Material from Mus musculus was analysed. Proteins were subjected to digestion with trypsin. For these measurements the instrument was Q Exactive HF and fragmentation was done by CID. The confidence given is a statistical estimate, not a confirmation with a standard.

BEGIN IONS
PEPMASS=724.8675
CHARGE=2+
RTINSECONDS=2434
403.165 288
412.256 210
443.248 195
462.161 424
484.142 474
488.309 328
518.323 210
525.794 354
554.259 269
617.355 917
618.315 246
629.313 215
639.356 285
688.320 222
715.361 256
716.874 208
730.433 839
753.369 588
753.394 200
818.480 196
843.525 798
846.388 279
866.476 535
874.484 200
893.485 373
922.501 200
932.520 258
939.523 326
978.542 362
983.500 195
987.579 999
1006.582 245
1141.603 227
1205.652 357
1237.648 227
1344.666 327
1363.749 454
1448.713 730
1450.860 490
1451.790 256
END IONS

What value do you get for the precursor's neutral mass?
Using (m/z − 1.00728) × 2, the mass is 1447.720 Da.

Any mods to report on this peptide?
Yes. Present: dioxidation on W3.

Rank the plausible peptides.
NEW[Dioxidation]GSLLEELVK (probable, 90%)

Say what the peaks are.
y(4) at 488.31 | y(5) +E at 617.36 | y(6) +L at 730.43 | y(7) +L at 843.53 | y(9) +GS at 987.58 | y(10) +W[Dioxidation] at 1205.65 | b(3) +NEW[Dioxidation] at 462.16

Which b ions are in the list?
b3.

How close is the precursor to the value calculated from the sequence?
The error is +0.7 ppm, given a calculated m/z of 724.8670.

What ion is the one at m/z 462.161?
The signal at m/z 462.161 corresponds to b(3), namely the first 3 residues (NEW), charge 1+.

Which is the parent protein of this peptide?
ATP-dependent 6-phosphofructokinase, liver type (Pfkl, P12382), residues 130 to 141.